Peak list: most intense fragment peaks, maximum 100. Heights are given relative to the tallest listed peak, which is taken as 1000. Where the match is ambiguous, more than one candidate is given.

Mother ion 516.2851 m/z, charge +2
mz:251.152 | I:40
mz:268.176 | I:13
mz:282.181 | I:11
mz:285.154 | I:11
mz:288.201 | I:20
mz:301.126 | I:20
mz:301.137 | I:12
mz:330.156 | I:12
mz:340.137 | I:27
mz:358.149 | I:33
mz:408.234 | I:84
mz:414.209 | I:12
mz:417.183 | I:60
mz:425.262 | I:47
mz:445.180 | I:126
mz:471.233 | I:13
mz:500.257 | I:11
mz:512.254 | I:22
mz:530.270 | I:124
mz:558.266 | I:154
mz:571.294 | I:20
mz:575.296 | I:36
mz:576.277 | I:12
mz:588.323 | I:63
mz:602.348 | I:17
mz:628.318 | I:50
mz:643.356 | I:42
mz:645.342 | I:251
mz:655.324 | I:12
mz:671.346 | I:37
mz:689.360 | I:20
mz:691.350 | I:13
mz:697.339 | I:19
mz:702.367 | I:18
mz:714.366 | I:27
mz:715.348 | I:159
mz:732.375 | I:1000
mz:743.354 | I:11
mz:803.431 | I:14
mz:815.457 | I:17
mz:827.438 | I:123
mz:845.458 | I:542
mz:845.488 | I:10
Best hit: SVISGYHLR (99%)
Molecular formula: C46H74N14O13
Calculated mass: 1030.5560 Da
Share of listed intensity explained: 77%
Bond coverage: 6 of 8
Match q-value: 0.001
Protein match: Fibronectin (LOC113044581, A0A6P6JME4)
Fragment ions:
282.18: b3-H2O+
288.20: y2+
301.13: internal YH
358.15: internal GYH
408.23: y3-NH3+
414.21: internal YHL
425.26: y3+
445.18: internal SGYH
471.23: internal GYHL
571.29: y4-NH3+
588.32: y4+
628.32: y5-NH3+
645.34: y5+
714.37: y6-H2O+
715.35: y6-NH3+
732.38: y6+
827.44: y7-H2O+
845.46: y7+

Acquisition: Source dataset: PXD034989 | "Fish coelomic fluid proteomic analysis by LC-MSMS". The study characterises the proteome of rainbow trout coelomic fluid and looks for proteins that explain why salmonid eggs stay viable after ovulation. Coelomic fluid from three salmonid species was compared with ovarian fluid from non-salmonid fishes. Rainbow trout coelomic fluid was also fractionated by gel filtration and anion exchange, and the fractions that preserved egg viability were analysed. Proteolytic enzyme: trypsin. MS/MS acquired on timsTOF Pro.